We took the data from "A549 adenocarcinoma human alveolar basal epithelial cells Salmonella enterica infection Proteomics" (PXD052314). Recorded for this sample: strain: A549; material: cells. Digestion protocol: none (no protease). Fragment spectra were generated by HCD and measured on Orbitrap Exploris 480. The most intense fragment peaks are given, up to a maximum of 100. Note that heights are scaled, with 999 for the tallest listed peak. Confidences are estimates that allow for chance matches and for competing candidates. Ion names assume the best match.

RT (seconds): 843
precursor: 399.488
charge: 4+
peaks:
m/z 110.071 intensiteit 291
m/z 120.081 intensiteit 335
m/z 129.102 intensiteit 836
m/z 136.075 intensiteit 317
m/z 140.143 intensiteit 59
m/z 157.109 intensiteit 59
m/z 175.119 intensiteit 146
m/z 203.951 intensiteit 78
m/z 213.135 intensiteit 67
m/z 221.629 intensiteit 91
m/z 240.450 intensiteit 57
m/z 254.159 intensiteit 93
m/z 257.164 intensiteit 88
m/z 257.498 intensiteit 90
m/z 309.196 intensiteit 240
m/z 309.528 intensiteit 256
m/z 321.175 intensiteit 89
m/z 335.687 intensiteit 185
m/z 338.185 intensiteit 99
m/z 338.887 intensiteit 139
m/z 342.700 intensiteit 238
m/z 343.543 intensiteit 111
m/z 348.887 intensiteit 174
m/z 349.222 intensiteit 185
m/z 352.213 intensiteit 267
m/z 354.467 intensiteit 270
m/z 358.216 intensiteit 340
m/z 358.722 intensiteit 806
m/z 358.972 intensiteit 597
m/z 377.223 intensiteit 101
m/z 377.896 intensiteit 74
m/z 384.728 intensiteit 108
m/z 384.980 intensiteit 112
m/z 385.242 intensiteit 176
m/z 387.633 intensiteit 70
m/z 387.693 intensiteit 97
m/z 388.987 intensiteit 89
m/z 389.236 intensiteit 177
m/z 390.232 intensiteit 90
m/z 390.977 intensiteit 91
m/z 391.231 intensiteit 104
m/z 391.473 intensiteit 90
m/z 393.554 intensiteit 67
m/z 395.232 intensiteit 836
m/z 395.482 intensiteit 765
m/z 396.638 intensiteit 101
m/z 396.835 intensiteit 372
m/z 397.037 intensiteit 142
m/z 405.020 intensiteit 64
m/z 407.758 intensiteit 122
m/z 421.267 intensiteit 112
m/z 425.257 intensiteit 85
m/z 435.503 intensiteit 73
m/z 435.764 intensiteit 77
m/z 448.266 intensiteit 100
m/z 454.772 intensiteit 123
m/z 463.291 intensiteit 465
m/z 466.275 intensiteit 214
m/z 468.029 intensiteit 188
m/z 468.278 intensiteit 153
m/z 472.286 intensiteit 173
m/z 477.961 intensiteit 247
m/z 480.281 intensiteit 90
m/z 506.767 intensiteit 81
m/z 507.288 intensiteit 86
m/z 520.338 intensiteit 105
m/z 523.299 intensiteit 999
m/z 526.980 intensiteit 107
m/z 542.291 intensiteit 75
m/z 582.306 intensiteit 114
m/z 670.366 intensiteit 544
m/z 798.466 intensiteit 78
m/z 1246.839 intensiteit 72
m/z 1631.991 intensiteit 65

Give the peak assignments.
y2 +RY	338.185
y3 +K	466.275
y4 +G	523.299
y5 +F	670.366
y5++	335.687
y6 +K	798.466
y11+++	480.281
b3++ +RER	221.629
b5++ +NK	342.700
b7++ +IK	463.291
b7+++	309.196
b8+++ +F	358.216
b9+++ +G	377.223
y3-H2O	448.266
b6-H2O++	390.232
b7-NH3++	454.772
parent-NH3++++	395.232
F immonium	120.081
Y immonium	136.075
b7+++ M+1	309.528
parent-NH3++++ M+1	395.482

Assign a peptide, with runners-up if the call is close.
RERNKIKFGKRY (99%)

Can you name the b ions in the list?
b3, b5, b7, b8 and b9.